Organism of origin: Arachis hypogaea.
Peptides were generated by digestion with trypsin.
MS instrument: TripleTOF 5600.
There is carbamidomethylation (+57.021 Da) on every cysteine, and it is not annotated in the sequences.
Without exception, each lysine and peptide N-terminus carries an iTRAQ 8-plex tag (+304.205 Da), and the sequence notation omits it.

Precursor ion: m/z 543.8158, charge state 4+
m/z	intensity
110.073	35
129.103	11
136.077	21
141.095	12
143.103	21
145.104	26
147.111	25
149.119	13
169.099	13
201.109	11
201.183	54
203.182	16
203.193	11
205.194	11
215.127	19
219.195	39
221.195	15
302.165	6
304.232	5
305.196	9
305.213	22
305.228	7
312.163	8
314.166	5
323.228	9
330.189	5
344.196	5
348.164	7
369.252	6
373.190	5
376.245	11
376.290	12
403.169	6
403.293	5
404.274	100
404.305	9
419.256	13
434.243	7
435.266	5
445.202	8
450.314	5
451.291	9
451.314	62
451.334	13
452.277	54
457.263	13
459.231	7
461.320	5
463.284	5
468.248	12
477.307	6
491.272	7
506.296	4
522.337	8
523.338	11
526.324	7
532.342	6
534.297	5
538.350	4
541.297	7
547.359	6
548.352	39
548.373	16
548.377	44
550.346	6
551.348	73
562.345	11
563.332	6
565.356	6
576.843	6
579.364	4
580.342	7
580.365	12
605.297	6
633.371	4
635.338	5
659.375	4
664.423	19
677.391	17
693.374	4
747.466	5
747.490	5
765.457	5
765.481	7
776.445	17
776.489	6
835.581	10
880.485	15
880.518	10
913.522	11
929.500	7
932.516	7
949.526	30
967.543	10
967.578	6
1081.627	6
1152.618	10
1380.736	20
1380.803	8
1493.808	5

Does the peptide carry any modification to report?
No, none.

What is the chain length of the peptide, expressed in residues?
14 residues in total.

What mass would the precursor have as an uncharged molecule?
First m/z − 1.00728, then × 4: 2171.234 Da.

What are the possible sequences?
FPQVHPAAIDLVEK (99%)

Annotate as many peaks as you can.
| m/z | ion |
|---|---|
| 451.314 | y1 |
| 580.365 | y2 |
| 452.277 | b1 |
| 677.391 | b3 |
| 913.522 | b5 |
| 457.263 | b5^2 |
| 1081.627 | b7 |
| 633.371 | b9^2 |
| 1380.736 | b10 |
| 562.345 | y2-H2O |
| 563.332 | y2-NH3 |
| 659.375 | b3-H2O |
| 110.073 | Imm-H |
| 305.213 | intact tag |